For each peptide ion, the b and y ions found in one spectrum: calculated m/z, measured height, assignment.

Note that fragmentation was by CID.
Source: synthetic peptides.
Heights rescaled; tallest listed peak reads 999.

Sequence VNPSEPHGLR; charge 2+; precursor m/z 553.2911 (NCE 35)
mz[175.119]=6 [y1]
mz[214.119]=53 [b2]
mz[288.203]=3 [y2]
mz[290.172]=2 [y5++]
mz[311.171]=3 [b3]
mz[345.224]=14 [y3]
mz[381.182]=3 [b7++]
mz[398.203]=12 [b4]
mz[398.209]=12 [y7++]
mz[446.735]=999 [y8++]
mz[466.235]=6 [b9++]
mz[482.283]=5 [y4]
mz[503.757]=73 [y9++]
mz[527.246]=28 [b5]
mz[579.336]=119 [y5]
mz[624.299]=2 [b6]
mz[708.379]=24 [y6]
mz[761.358]=13 [b7]
mz[795.411]=18 [y7]
mz[818.379]=7 [b8]
mz[892.464]=277 [y8]
mz[931.463]=8 [b9]
mz[1006.506]=1 [y9]

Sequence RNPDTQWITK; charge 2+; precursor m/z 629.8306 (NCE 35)
mz[248.160]=263 [y2]
mz[271.151]=76 [b2]
mz[338.195]=2 [y5++]
mz[356.672]=4 [b6++]
mz[361.245]=124 [y3]
mz[449.712]=140 [b7++]
mz[483.231]=579 [b4]
mz[494.759]=15 [y8++]
mz[506.254]=44 [b8++]
mz[547.324]=181 [y4]
mz[556.778]=234 [b9++]
mz[584.279]=61 [b5]
mz[675.382]=26 [y5]
mz[712.337]=518 [b6]
mz[776.430]=504 [y6]
mz[891.457]=10 [y7]
mz[898.417]=651 [b7]
mz[988.510]=111 [y8]
mz[1011.501]=999 [b8]
mz[1102.553]=96 [y9]
mz[1112.548]=334 [b9]

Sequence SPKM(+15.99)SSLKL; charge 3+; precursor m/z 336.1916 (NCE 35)
mz[132.102]=74 [y1]
mz[157.097]=116 [b3++]
mz[185.092]=113 [b2]
mz[187.144]=12 [y3++]
mz[230.615]=484 [b4++]
mz[230.660]=484 [y4++]
mz[260.197]=153 [y2]
mz[274.131]=198 [b5++]
mz[274.176]=198 [y5++]
mz[313.187]=138 [b3]
mz[317.647]=297 [b6++]
mz[347.694]=15 [y6++]
mz[373.281]=849 [y3]
mz[374.189]=174 [b7++]
mz[411.741]=398 [y7++]
mz[438.236]=370 [b8++]
mz[460.222]=999 [b4]
mz[460.268]=999 [y8++]
mz[460.313]=999 [y4]
mz[547.254]=204 [b5]
mz[547.345]=204 [y5]
mz[634.286]=11 [b6]
mz[694.380]=4 [y6]
mz[747.371]=13 [b7]

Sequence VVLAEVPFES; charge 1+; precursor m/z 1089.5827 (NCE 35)
mz[312.228]=5 [b3]
mz[382.161]=6 [y3]
mz[383.265]=21 [b4]
mz[479.214]=396 [y4]
mz[512.308]=289 [b5]
mz[578.282]=103 [y5]
mz[611.376]=999 [b6]
mz[707.325]=31 [y6]
mz[708.429]=22 [b7]
mz[778.362]=37 [y7]
mz[855.497]=91 [b8]
mz[891.446]=69 [y8]
mz[984.540]=848 [b9]
mz[990.514]=1 [y9]

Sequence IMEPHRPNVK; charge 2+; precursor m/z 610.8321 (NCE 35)
mz[245.132]=160 [b2]
mz[246.181]=46 [y2]
mz[304.647]=17 [b5++]
mz[307.193]=80 [y5++]
mz[360.224]=45 [y3]
mz[374.174]=101 [b3]
mz[375.722]=103 [y6++]
mz[424.248]=999 [y7++]
mz[431.224]=32 [b7++]
mz[457.277]=311 [y4]
mz[471.227]=76 [b4]
mz[488.770]=318 [y8++]
mz[537.779]=260 [b9++]
mz[554.290]=381 [y9++]
mz[613.378]=23 [y5]
mz[750.437]=87 [y6]
mz[764.387]=370 [b6]
mz[847.490]=848 [y7]
mz[861.440]=92 [b7]
mz[975.483]=61 [b8]
mz[976.532]=280 [y8]
mz[1074.551]=135 [b9]
mz[1107.573]=20 [y9]

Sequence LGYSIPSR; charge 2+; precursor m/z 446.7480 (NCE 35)
mz[171.113]=87 [b2]
mz[175.119]=13 [y1]
mz[236.648]=3 [y4++]
mz[262.151]=23 [y2]
mz[280.164]=1 [y5++]
mz[334.176]=161 [b3]
mz[359.204]=999 [y3]
mz[361.695]=353 [y6++]
mz[390.206]=9 [y7++]
mz[421.208]=99 [b4]
mz[472.288]=222 [y4]
mz[534.292]=321 [b5]
mz[559.320]=481 [y5]
mz[631.345]=9 [b6]
mz[718.377]=3 [b7]
mz[722.383]=241 [y6]
mz[779.405]=144 [y7]

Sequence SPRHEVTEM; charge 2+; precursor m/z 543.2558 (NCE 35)
mz[185.092]=8 [b2]
mz[239.630]=2 [b4++]
mz[279.101]=32 [y2]
mz[304.151]=18 [b5++]
mz[341.193]=19 [b3]
mz[353.685]=67 [b6++]
mz[380.149]=96 [y3]
mz[404.209]=125 [b7++]
mz[451.213]=52 [y7++]
mz[468.730]=999 [b8++]
mz[478.252]=107 [b4]
mz[479.217]=68 [y4]
mz[499.740]=19 [y8++]
mz[607.295]=109 [b5]
mz[608.260]=35 [y5]
mz[706.363]=387 [b6]
mz[745.319]=34 [y6]
mz[807.411]=126 [b7]
mz[901.420]=7 [y7]
mz[936.453]=39 [b8]
mz[998.472]=1 [y8]

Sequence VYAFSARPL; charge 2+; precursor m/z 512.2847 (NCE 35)
mz[229.155]=271 [y2]
mz[263.139]=479 [b2]
mz[272.166]=1 [y5++]
mz[334.176]=300 [b3]
mz[345.700]=4 [y6++]
mz[381.219]=28 [y7++]
mz[385.256]=103 [y3]
mz[398.211]=15 [b7++]
mz[446.737]=47 [b8++]
mz[456.293]=221 [y4]
mz[462.751]=56 [y8++]
mz[481.245]=174 [b4]
mz[543.325]=450 [y5]
mz[568.277]=52 [b5]
mz[639.314]=45 [b6]
mz[690.393]=470 [y6]
mz[761.430]=999 [y7]
mz[795.415]=388 [b7]
mz[892.468]=46 [b8]
mz[924.494]=31 [y8]